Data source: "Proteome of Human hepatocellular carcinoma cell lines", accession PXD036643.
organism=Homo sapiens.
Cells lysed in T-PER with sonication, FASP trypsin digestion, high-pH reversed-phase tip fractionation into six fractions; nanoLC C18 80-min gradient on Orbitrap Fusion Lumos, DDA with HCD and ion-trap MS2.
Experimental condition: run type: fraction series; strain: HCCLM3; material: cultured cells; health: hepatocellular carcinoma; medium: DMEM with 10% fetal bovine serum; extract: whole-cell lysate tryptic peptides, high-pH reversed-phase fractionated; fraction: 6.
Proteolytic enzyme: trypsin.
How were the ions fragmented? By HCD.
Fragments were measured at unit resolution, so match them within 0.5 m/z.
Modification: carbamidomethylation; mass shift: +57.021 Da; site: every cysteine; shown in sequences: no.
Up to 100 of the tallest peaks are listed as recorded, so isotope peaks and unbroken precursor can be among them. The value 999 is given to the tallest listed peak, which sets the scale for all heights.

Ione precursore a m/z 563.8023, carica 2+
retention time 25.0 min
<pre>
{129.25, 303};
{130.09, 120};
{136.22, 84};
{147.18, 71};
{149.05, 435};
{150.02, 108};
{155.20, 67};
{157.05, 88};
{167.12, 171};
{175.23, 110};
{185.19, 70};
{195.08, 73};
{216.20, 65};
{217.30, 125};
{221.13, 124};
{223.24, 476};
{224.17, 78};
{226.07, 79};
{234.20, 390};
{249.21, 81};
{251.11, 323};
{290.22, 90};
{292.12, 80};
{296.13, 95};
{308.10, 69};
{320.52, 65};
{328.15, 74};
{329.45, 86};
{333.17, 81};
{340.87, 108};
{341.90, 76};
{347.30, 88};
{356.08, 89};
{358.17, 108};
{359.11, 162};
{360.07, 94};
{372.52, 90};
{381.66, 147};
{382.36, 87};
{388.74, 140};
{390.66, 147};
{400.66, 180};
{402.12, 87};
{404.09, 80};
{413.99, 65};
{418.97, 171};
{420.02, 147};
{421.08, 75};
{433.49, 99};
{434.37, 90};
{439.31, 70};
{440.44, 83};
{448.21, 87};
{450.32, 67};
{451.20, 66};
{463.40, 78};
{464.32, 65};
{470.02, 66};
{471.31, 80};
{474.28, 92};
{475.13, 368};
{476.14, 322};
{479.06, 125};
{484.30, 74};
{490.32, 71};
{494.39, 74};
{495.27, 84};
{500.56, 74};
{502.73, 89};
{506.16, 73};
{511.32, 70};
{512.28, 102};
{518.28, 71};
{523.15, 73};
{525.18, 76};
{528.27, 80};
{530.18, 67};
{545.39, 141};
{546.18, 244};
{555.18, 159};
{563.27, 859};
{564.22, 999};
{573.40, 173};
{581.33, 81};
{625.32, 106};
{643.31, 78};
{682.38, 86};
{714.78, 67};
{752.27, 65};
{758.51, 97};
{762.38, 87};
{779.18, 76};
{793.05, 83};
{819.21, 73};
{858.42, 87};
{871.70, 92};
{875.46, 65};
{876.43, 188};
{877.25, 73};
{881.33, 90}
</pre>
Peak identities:
m/z 147.18: y1
m/z 234.20: y2
m/z 347.30: y3
m/z 581.33: y5
m/z 682.38: y6
m/z 876.43: y8
m/z 251.11: b2
m/z 308.10: b3
m/z 546.18: b5
m/z 290.22: b3-H2O
m/z 528.27: b5-H2O
m/z 762.38: b7-H2O
m/z 875.46: b8-H2O
m/z 223.24: a2
m/z 555.18: parent-H2O 2+
m/z 877.25: y8 isotope
Putative peptide: HLGHTFSLSK (99%)
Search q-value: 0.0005
Species: Homo sapiens
Precursor neutral mass: 1125.590 Da
Stretches of unproven order: H1-L2, F6-S7